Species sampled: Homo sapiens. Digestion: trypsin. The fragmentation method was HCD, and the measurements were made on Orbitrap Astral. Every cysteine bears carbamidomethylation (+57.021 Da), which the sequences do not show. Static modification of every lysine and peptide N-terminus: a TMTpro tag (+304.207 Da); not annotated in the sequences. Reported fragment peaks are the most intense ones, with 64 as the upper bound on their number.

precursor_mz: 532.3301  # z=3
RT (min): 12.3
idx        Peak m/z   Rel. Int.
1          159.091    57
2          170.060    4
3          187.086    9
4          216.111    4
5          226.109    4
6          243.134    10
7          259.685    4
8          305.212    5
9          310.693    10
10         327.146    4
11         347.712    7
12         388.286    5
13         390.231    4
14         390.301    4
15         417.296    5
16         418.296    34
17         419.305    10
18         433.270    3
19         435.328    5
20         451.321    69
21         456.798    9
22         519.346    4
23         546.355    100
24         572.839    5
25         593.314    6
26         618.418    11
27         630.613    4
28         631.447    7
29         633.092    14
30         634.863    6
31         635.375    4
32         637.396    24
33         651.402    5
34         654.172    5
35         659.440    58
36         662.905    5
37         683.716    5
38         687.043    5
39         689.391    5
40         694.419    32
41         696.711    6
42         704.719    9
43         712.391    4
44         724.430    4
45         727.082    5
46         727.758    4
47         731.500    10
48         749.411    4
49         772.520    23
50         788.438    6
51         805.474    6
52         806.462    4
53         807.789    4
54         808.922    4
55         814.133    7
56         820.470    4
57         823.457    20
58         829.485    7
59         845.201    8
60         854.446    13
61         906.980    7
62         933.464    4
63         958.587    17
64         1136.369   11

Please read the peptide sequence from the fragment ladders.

Precursor: m/z 532.3301; charge: 3+; neutral mass: 1593.968 Da.

y ions, from the C-terminus, starting at water plus a proton (19.018):
y1 451.321: +432.303 = K(+304.21)
y2 637.396: +186.075 = W
y3 694.419: +57.023 = G
y4 823.457: +129.038 = E
MH+ minus the last y ion: 771.52 = a gap (residues unknown)

From a start of one proton (1.007), the b ions read from the N-terminal end:
b1 418.296: +417.289 = L/I with the terminal +304.21
b2 546.355: +128.059 = Q
b3 659.440: +113.085 = L/I
b4 772.520: +113.080 = L/I
b 958.587: +186.067 = tentatively W, or A + D, or E + G, order unknown
Delta (MH+ - H2O - last b): 618.38 = tentatively K(+304.21) + W, order unknown

The peptide IQILEGWK is the match, with a theoretical mass of 1593.974 Da. The mass differences alone cannot distinguish L from I.

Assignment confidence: secure, 99%
Fragment ions:
ion	m/z
imm W	159.091
internal LE	243.134
cleaved tag	305.212
y2-NH3^2	310.693
y3^2	347.712
a1	390.301
b1	418.296
y1	451.321
b2	546.355
a3	631.447
y2	637.396
b3	659.440
y3	694.419
b4	772.520
y4	823.457
b6	958.587